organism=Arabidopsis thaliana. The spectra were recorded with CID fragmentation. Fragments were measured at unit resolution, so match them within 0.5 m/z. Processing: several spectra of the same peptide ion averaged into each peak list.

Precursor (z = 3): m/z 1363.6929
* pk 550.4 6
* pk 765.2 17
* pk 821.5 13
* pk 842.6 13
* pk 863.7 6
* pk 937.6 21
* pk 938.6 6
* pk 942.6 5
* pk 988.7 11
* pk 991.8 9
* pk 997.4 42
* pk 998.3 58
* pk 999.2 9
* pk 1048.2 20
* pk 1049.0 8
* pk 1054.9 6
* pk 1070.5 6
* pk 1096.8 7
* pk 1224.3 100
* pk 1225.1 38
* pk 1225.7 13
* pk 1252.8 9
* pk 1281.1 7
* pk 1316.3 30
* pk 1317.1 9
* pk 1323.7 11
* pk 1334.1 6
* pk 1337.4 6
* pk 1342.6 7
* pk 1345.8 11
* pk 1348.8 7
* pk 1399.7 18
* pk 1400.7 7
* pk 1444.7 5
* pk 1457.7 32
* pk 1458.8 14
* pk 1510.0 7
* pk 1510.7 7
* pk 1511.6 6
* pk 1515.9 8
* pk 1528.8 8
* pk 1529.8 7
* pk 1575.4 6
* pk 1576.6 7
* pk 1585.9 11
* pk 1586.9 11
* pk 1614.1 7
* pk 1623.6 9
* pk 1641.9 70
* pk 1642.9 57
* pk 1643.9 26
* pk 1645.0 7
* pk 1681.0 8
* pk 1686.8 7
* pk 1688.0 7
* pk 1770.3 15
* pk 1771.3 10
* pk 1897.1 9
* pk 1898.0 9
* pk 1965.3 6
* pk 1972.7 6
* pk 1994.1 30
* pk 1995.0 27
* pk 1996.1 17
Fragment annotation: 550.4 y3 | 937.6 y5 | 1399.7 y9 | 1585.9 y11 | 1686.8 y12 | 1897.1 y14 | 1994.1 y15 | 997.4 y15^2 | 1224.3 y19^2 | 1316.3 y21^2 | 842.6 b6 | 1070.5 b8 | 1342.6 b9 | 1457.7 b10 | 1528.8 b11 | 765.2 b11^2 | 1641.9 b12 | 821.5 b12^2 | 1345.8 b22^2 | 1770.3 b28^2 | 988.7 y15-18^2 | 1252.8 y8 or b20^2 | 938.6 y5 13C | 1400.7 y9 13C | 1458.8 b10 13C | 1529.8 b11 13C | 1586.9 y11 13C | 1642.9 b12 13C | 1898.0 y14 13C | 1995.0 y15 13C
Best hit: (+144.10)-SHC(+57.02)IAEVEK(+144.10)DAIPEN(+0.98)LPPLTADFAEDK(+144.10)DVC(+57.02)K(+144.10) (firm)
PTMs: an iTRAQ 4-plex tag on the N-terminus, carbamidomethylation on C3, an iTRAQ 4-plex tag on K9, deamidation on N15, an iTRAQ 4-plex tag on K27, carbamidomethylation on C30 and an iTRAQ 4-plex tag on K31
Bond coverage: 13 of 30
Stretches of unproven order: S1-E6, V7-E8, P13-L16, P18-L19, A21-D22, F23-D26, K27-D28, V29-K31